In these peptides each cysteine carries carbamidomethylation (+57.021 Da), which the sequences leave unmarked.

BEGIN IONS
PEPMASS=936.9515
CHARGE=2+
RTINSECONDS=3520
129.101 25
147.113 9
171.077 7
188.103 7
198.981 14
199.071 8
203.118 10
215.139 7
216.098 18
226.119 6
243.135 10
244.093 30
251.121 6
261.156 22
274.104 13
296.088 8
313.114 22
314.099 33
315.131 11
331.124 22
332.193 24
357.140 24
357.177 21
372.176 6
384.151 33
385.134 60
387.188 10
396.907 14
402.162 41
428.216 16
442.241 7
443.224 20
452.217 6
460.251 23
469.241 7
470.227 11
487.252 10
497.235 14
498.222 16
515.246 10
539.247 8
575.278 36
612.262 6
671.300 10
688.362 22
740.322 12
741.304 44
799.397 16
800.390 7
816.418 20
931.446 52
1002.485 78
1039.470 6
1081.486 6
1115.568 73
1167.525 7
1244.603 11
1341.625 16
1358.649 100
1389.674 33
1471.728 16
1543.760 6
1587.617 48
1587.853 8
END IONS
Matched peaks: y1 +K = 147.113, y2 +N = 261.156, y3 +A = 332.193, y4 +Q = 460.251, y5 +D = 575.278, y6 +L = 688.362, y7 +Q = 816.418, y8 +D = 931.446, y9 +A = 1002.485, y10 +L = 1115.568, y11 +E = 1244.603, y12 +N = 1358.649, y13 +I = 1471.728, b2 +QS = 216.098, b3 +D = 331.124, b4 +A = 402.162, b5 +I = 515.246, y1-H2O = 129.101, y4-H2O = 442.241, y4-NH3 = 443.224, y7-NH3 = 799.397, y12-NH3 = 1341.625, b2-NH3 = 199.071, b3-H2O = 313.114, b3-NH3 = 314.099, b4-H2O = 384.151, b4-NH3 = 385.134, b5-H2O = 497.235, b5-NH3 = 498.222, b6-NH3 = 612.262, b7-H2O = 740.322, b7-NH3 = 741.304, b10-H2O = 1039.470, b11-H2O = 1167.525, a2 = 188.103, a5 = 487.252, internal EL-CO = 215.139, internal EL = 243.135, internal NE = 244.093, internal SDA = 274.104, internal ADQ = 315.131, internal INE = 357.177, internal SDAI = 387.188, internal AINE = 428.216
Sequence: QSDAINELADQLDQANK
Match confidence: almost certain, 99%
PTMs: none; Chemical formula: C76H125N23O32; Precursor error: +1.3 ppm; Intensity explained: 81%; Bond coverage: 15 of 16; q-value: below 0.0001

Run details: Sampled organism(s): Schistosoma mansoni. Sample conditions: material: esophageal fragment; time: adult, 45 days after mouse infection. The protease used was trypsin.